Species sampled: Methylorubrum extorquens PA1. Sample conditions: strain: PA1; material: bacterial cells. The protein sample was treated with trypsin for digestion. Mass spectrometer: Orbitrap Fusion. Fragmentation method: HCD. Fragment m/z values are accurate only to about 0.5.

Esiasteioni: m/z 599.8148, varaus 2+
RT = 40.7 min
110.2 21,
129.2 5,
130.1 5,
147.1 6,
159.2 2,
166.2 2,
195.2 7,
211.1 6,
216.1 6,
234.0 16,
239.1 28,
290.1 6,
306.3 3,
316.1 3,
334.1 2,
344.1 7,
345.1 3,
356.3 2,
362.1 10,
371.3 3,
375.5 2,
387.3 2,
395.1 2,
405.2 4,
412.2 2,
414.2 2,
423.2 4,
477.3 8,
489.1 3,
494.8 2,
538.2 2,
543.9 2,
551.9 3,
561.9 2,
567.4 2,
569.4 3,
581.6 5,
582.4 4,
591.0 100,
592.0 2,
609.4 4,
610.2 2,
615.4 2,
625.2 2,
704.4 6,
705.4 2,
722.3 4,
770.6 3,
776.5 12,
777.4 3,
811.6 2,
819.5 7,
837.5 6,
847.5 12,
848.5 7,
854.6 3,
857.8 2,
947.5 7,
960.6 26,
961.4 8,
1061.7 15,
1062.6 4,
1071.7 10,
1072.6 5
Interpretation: HTLAWLDQSK
Confidence: confident
Modified residues: none | Elemental formula: C54H83N15O16 | Monoisotopic mass: 1197.6142 Da | Precursor error: +0.7 ppm | Cleavages seen: 9 of 9 | Residues whose order the peaks leave open: none
Assigned peaks:
m/z 591.0: precursor-H2O++
m/z 239.1: b2+
m/z 960.6: y8+
m/z 234.0: y2+
m/z 1061.7: y9+
m/z 847.5: y7+
m/z 776.5: y6+
m/z 362.1: y3+
m/z 477.3: y4+
m/z 961.4: y8+ isotope
m/z 848.5: y7+ isotope
m/z 947.5: b8-H2O+
m/z 819.5: b7-H2O+
m/z 704.4: b6-H2O+
m/z 211.1: a2+
m/z 837.5: b7+
m/z 216.1: y2-H2O+
m/z 147.1: y1+
m/z 129.2: y1-H2O+
m/z 405.2: b4-H2O+
m/z 609.4: b5+
m/z 1062.6: y9+ isotope
m/z 777.4: y6+ isotope
m/z 334.1: b3-H2O+
m/z 159.2: immonium W